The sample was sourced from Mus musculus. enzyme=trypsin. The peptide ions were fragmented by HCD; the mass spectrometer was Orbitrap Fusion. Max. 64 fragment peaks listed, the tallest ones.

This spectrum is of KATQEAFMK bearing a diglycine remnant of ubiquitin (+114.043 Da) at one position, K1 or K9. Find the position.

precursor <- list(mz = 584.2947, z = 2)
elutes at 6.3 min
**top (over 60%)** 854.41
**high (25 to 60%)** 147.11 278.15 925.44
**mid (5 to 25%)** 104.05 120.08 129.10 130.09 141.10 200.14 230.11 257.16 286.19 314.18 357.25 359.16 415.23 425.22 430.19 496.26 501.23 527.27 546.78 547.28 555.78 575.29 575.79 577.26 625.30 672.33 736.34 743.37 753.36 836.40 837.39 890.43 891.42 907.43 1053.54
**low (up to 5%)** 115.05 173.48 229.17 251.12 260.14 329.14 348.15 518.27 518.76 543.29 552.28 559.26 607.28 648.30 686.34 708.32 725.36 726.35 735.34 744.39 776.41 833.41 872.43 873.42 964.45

The residue carrying it is K1: K[+114.0429]ATQEAFMK. For y1 at 147.11, y7 at 854.41 and y8 at 925.44, K1 gives a match and placement on K9 gives none.

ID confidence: 0.99
Interpreted peaks:
104.05 imm. M
120.08 imm. F
129.10 y1-H2O
130.09 y1-NH3
147.11 y1
230.11 int(TQ)
260.14 y2-H2O
278.15 y2
286.19 a2
314.18 b2
329.14 int(QEA)
348.15 int(EAF)
359.16 int(TQE)
415.23 b3
425.22 y3
430.19 int(ATQE)
496.26 y4
543.29 b4
575.29 precursor-H2O(2+)
625.30 y5
672.33 b5
725.36 b6-H2O
735.34 y6-H2O
736.34 y6-NH3
743.37 b6
753.36 y6
836.40 y7-H2O
854.41 y7
872.43 b7-H2O
890.43 b7
907.43 y8-H2O
925.44 y8